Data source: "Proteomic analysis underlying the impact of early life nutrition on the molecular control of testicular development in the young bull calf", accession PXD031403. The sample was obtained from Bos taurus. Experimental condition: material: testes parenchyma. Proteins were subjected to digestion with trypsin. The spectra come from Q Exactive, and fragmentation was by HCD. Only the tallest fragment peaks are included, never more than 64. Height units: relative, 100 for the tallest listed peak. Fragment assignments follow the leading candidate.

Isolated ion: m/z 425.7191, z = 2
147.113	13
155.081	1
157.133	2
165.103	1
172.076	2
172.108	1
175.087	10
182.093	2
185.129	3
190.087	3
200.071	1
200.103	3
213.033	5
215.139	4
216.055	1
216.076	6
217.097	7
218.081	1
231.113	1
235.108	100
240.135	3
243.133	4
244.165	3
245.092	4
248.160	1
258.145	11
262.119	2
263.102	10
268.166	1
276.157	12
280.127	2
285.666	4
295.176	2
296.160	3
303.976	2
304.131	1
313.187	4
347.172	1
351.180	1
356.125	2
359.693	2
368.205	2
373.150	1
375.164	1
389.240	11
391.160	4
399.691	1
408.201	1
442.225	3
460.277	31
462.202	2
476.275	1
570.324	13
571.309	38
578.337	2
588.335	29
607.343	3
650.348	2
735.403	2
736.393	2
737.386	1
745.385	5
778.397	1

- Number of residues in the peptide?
  7 amino acid residues.

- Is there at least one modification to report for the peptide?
  Nope.

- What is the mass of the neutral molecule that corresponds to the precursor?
  Neutral mass: 849.424 Da; formula: (m/z − 1.00728) × 2.

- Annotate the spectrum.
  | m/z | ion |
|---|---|
| 147.113 | y1 |
| 276.157 | y2 |
| 389.240 | y3 |
| 460.277 | y4 |
| 588.335 | y5 |
| 735.403 | y6 |
| 368.205 | y6++ |
| 263.102 | b2 |
| 391.160 | b3 |
| 462.202 | b4 |
| 258.145 | y2-H2O |
| 570.324 | y5-H2O |
| 571.309 | y5-NH3 |
| 285.666 | y5-H2O++ |
| 359.693 | y6-NH3++ |
| 245.092 | b2-H2O |
| 373.150 | b3-H2O |
| 235.108 | a2 |
| 157.133 | int(AL-CO) |
| 172.108 | int(QA-CO) |
| 185.129 | int(AL) |
| 200.103 | int(QA) |
| 215.139 | int(LE-CO) |
| 243.133 | int(LE) |
| 313.187 | int(QAL) |
| 347.172 | int(FQA) |

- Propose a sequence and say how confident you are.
  DFQALEK (prob. 0.99)

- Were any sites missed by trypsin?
  Missed cleavages: none.

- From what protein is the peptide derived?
  Thioredoxin domain-containing protein 5 (TXNDC5, A0A3Q1LUG9), residues 161 to 167.

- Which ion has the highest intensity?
  The ion a2 gives the peak at m/z 235.108; it corresponds to the first 2 residues (DF), charge 1+, minus CO.

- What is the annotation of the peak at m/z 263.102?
  The peak at m/z 263.102 belongs to b2, i.e. the first 2 residues (DF), charge 1+.